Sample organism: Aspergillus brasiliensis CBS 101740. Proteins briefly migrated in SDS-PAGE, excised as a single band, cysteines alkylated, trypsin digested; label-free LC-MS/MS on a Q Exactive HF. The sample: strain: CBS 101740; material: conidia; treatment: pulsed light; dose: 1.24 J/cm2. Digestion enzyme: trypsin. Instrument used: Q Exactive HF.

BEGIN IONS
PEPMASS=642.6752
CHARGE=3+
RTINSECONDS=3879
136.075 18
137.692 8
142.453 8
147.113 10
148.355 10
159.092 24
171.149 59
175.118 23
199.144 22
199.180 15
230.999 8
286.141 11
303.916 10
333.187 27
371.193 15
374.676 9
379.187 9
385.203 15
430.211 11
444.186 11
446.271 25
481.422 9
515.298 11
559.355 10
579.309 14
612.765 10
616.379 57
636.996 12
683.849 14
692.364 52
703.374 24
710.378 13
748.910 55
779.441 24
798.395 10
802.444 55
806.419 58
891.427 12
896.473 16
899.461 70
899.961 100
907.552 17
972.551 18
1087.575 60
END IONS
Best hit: KWDIPELDKYGIISAR, carrying a sodium ion in place of a proton (+21.982 Da) at an undetermined site
ID confidence: high
Protein's organism: Aspergillus brasiliensis
Ions assigned: y15(2+)+i at 899.961, y15(2+) at 899.461, y14(2+) at 806.419, y6 at 616.379, y13(2+) at 748.910, y12(2+) at 692.364, y3 at 333.187, y4 at 446.271, y7 at 779.441, imm(W) at 159.092, y1 at 175.118, imm(Y) at 136.075, b6(2+) at 385.203, y10(2+) at 579.309, y12-17(2+) at 683.849, prec-17(3+) at 636.996, b3 at 430.211, y5 at 559.355